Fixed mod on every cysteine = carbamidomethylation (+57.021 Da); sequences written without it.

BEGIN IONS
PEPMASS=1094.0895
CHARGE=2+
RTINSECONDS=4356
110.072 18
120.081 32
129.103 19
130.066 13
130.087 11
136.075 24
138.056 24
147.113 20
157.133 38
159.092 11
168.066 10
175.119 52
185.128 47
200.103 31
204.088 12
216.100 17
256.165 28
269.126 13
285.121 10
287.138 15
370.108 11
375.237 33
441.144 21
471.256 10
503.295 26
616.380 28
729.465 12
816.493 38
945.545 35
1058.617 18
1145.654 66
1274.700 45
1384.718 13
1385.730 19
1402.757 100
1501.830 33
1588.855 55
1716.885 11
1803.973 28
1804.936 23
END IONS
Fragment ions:
175.12  y1 +R
375.24  y3 +SI
503.30  y4 +Q
616.38  y5 +L
729.47  y6 +L
816.49  y7 +S
945.55  y8 +E
1058.62  y9 +L
1145.65  y10 +S
1274.70  y11 +E
1402.76  y12 +Q
1501.83  y13 +V
1588.86  y14 +S
1803.97  y16 +SQ
185.13  b2 +AI
256.17  b3 +A
471.26  b5 +QS
1385.73  y12-NH3
157.13  a2
200.10  int AQ
216.10  int QS
Likeliest peptide: AIAQSQSVQESLESLLQSIR (secure)
Modified residues: none
Formula: C92H159N27O34
Monoisotopic mass: 2186.1543 Da
Error: +4.6 ppm
Intensity explained: 71%
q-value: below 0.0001
Organism: Oryctolagus cuniculus
Stretches of unproven order: A1-I2, S18-I19

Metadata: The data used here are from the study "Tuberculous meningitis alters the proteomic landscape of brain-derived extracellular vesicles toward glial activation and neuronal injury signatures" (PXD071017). The sample was taken from Oryctolagus cuniculus. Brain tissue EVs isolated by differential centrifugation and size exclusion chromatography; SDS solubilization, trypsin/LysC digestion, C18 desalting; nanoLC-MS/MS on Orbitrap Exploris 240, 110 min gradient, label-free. The proteins had been digested by trypsin. Instrument of acquisition: Orbitrap Exploris 240.